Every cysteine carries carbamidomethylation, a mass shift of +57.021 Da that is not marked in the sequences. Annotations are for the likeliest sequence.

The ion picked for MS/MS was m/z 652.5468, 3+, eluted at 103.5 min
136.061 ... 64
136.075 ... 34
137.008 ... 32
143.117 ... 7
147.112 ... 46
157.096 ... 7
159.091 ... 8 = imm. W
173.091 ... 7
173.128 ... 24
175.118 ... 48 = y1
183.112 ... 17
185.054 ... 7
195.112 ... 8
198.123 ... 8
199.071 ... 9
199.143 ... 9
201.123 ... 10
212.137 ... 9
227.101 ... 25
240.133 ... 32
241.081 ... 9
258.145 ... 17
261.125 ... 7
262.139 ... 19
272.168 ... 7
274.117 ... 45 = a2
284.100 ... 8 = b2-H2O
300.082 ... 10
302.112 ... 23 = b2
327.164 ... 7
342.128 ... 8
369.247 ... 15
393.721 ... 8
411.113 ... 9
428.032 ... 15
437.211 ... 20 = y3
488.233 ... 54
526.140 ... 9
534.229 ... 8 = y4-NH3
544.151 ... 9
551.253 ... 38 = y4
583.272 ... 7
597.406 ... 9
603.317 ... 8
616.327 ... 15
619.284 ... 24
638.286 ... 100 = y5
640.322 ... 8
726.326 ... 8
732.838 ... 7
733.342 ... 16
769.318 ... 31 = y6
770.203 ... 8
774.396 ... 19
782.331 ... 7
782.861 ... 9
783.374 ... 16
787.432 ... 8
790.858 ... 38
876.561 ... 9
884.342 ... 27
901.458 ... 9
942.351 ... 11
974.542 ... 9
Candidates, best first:
#1 DWEDDS(+79.97)DEDMSNFDR: 0.99
Mods: phosphorylation on S6; Cleavages seen: 6 of 14; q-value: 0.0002; Neutral mass: 1954.619 Da; Stretches of unproven order: D1-W2, E3-D9, F13-D14

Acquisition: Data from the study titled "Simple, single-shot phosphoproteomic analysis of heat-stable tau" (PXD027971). Organisms in this study: Macaca mulatta and Rattus norvegicus. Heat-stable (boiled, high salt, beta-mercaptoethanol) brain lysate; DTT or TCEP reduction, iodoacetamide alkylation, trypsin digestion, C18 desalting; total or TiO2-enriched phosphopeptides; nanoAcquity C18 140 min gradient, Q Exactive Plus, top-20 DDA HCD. Recorded for this sample: material: dorsolateral prefrontal cortex; time: 15.5 years of age; age group: young; extract: heat-stable fraction, TiO2 phosphopeptide enrichment. The digestion used trypsin.